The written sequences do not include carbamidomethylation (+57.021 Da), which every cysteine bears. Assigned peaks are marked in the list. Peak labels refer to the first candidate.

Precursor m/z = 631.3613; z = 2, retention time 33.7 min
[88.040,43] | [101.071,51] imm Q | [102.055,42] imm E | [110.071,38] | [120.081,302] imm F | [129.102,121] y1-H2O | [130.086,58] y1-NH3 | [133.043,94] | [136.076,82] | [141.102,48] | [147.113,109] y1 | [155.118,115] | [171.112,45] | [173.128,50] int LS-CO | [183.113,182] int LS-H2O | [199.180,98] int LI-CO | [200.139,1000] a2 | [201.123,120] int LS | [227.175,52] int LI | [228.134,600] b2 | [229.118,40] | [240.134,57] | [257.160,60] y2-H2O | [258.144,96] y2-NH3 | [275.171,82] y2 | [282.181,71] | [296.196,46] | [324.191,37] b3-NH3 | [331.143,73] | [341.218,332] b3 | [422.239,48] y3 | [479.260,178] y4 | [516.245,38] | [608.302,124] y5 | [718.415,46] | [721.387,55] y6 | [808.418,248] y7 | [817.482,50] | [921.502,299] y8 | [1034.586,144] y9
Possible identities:
- NLILSIEGFQK (confidence 99%)
Modified residues: none; Molecular formula: C58H96N14O17; Calculated monoisotopic mass: 1260.7078 Da; Explained intensity: 84%; Backbone bonds with an ion: 9 of 10; Protein match: Outer membrane efflux protein (Cthe_1764, A3DGA6); Location: 27-37; Observed mass: 1260.708 Da

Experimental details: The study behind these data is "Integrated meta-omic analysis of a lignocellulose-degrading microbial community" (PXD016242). Sample details: organism: SEM1b microbial consortium (Ruminiclostridium thermocellum, Coprothermobacter proteolyticus, Methanothermobacter thermautotrophicus and others); material: cells from culture; medium: spruce cellulose medium; time: 18 h. Proteins were digested with trypsin. For these measurements the instrument was Q Exactive and fragmentation was done by HCD.